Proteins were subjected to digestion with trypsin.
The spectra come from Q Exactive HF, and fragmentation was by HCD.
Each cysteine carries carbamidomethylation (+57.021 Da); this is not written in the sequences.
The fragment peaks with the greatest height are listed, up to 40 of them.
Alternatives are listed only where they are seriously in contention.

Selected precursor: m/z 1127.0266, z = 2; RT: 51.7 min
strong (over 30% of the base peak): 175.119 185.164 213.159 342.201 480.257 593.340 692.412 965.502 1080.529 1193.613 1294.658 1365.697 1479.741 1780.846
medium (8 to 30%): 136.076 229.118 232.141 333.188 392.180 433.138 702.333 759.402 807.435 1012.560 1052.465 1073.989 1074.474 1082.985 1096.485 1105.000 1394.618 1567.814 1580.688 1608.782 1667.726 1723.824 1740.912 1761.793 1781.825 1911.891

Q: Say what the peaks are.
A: 175.119 y(1) +R | 232.141 y(2) +G | 333.188 y(3) +T | 480.257 y(4) +F | 593.340 y(5) +L | 692.412 y(6) +V | 807.435 y(7) +D | 965.502 y(9) +GT | 1080.529 y(10) +D | 1193.613 y(11) +L | 1294.658 y(12) +T | 1365.697 y(13) +A | 1479.741 y(14) +N | 1608.782 y(15) +E | 1723.824 y(16) +D | 1780.846 y(17) +G | 213.159 b(2) +IV | 342.201 b(3) +E | 185.164 a(2) | 229.118 int(VE) | 433.138 int(EMGD)

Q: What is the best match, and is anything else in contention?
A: IVEMGDENATLDGTDVLFTGR
ID confidence: 0.90
Alternative assignments: n/a

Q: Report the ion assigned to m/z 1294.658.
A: The m/z 1294.658 peak is y(12), meaning the last 12 residues (TLDGTDVLFTGR), charge 1+.

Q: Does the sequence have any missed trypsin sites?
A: None were missed.